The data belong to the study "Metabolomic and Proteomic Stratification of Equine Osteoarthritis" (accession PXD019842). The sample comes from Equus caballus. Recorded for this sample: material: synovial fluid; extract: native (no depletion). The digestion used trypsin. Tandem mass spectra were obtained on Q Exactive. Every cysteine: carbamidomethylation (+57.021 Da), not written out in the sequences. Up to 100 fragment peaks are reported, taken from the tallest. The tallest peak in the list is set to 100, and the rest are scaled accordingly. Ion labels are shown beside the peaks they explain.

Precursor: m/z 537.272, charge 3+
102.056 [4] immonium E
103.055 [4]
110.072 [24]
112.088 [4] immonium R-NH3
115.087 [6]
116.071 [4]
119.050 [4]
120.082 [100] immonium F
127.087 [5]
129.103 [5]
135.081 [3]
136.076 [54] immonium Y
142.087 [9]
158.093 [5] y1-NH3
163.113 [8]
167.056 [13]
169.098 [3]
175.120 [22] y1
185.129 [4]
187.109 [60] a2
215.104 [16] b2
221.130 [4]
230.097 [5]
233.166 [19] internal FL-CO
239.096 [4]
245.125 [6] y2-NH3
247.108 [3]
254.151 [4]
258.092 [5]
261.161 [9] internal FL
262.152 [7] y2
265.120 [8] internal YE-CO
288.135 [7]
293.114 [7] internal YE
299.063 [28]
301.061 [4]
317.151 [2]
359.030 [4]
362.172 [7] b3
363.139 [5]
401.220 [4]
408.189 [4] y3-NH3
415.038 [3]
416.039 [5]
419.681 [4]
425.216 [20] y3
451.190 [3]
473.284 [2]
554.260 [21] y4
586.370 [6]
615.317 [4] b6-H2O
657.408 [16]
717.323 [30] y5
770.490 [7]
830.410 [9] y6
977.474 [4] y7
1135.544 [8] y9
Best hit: DVFLGTFLYEYSR
Match confidence: 0.99
Modifications: none; Monoisotopic mass: 1608.7824 Da; Cleavages seen: 10 of 12; Species: Equus caballus; Precursor neutral mass: 1608.794 Da; Residues the ladder does not order: D1-V2, G5-T6